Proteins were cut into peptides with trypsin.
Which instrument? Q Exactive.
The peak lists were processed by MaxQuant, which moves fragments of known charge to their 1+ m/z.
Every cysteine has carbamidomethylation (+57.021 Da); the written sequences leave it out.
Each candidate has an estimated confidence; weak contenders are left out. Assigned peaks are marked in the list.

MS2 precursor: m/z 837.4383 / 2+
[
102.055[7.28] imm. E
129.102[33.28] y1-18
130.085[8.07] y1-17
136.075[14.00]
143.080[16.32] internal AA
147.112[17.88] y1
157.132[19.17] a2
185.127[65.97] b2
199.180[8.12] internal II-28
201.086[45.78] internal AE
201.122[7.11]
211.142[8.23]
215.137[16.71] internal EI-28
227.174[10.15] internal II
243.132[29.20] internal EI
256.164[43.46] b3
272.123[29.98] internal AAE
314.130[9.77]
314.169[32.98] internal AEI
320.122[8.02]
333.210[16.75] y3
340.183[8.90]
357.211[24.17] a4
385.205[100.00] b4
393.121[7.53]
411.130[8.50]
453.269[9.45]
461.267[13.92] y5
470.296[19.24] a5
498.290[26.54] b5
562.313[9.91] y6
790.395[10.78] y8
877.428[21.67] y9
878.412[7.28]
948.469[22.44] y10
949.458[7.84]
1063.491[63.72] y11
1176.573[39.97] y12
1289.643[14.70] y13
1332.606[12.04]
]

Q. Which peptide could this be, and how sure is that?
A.
  LAAEIIDASNNTGASVK - 99%